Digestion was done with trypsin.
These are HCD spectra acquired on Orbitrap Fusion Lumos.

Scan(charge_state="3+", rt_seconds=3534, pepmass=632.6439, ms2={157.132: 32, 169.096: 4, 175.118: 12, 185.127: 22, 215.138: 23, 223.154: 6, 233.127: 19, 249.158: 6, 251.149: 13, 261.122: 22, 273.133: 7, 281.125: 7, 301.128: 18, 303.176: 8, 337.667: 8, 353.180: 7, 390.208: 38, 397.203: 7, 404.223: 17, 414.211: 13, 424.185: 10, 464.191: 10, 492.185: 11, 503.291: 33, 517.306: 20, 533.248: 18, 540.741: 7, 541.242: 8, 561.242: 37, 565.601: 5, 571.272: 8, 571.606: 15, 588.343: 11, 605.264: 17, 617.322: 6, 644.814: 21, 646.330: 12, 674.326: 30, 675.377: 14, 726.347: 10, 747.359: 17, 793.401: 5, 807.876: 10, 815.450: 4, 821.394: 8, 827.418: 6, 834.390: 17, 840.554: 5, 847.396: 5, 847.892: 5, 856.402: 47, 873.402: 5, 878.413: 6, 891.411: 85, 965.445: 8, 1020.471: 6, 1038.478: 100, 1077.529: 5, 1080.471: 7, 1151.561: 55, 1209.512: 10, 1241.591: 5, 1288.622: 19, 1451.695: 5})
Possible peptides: {"IAPYYHLFGSDELSQR": "high, 99%"}
Monoisotopic mass: 1894.9214 Da; Precursor error: -6.1 ppm; Backbone bonds with an ion: 13 of 15; Measured neutral mass: 1894.910 Da
Peaks accounted for: 175.118 is y1 | 303.176 is y2 | 390.208 is y3 | 503.291 is y4 | 747.359 is y6 | 834.390 is y7 | 891.411 is y8 | 1038.478 is y9 | 1151.561 is y10 | 1288.622 is y11 | 644.814 is y11++ | 1451.695 is y12 | 726.347 is y12++ | 807.876 is y13++ | 856.402 is y14++ | 571.272 is y14+++ | 185.127 is b2 | 873.402 is y8-H2O | 1020.471 is y9-H2O | 847.396 is y14-H2O++ | 847.892 is y14-NH3++ | 157.132 is a2 | 169.096 is internal AP | 223.154 is internal HL-CO | 233.127 is internal PY-CO | 251.149 is internal HL | 261.122 is internal PY | 273.133 is internal YH-CO | 301.128 is internal YH | 414.211 is internal YHL | 424.185 is internal PYY | 464.191 is internal YYH | 561.242 is internal PYYH | 674.326 is internal PYYHL | 821.394 is internal PYYHLF | 571.606 is y14+++ isotope